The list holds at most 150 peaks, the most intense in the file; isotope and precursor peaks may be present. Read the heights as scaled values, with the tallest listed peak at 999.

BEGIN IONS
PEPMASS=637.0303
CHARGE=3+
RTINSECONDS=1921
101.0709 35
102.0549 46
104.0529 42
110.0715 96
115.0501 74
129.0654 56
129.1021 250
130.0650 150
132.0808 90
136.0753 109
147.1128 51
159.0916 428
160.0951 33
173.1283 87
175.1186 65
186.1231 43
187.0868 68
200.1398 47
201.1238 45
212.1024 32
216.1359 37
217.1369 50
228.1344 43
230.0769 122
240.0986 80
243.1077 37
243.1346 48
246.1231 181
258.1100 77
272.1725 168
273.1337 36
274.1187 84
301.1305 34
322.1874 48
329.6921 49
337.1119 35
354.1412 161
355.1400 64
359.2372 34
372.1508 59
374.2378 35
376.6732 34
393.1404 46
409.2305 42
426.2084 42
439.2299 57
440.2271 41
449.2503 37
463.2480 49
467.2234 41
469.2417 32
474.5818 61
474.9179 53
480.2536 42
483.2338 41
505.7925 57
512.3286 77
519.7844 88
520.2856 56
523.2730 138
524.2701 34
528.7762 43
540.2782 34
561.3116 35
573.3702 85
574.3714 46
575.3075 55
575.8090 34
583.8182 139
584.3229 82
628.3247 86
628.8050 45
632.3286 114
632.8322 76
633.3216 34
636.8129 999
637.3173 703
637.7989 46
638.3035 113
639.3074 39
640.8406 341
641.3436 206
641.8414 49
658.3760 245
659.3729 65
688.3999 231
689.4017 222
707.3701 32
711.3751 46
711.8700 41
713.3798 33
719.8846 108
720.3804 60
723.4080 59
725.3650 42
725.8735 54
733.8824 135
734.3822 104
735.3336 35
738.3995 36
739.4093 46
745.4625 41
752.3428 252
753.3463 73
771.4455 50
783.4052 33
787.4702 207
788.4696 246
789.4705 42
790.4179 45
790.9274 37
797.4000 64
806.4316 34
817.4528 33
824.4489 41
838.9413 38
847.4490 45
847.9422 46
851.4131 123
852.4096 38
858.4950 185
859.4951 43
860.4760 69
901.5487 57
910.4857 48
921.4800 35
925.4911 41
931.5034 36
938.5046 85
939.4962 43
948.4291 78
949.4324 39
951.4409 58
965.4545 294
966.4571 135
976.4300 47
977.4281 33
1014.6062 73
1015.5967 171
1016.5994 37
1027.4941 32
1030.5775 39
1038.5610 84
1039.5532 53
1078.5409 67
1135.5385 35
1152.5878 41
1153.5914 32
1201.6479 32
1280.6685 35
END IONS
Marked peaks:
| m/z | ion |
|---|---|
| 102.0549 | imm. E |
| 129.1021 | y1-H2O |
| 147.1128 | y1 |
| 186.1231 | b2 |
| 329.6921 | y6^2 |
| 658.3760 | y6 |
| 723.4080 | b7 |
| 824.4489 | b8 |
| 858.4950 | y8 |
| 859.4951 | y8 iso1 |
| 921.4800 | b9-NH3 |
| 938.5046 | b9 |
Top candidate: KGVNLPNTNISLPALTEK (prob. 90%)
Modified residues: none
Formula: C84H145N23O27
Mass error: +0.5 ppm
Cleavages seen: 7 of 17
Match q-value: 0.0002
From protein: Pyruvate kinase (Celly_1256, F0RGQ5)
Species: Cellulophaga lytica

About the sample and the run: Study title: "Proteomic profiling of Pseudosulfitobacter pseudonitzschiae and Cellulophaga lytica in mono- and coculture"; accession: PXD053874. Organisms in this study: Cellulophaga lytica and Pseudosulfitobacter pseudonitzschiae. Conditions of this sample: material: cells from agar colonies; medium: RMAR agar (1.2% agar). Peptides were produced with trypsin as the protease. Note that the data were acquired on Orbitrap Exploris 480 with HCD fragmentation.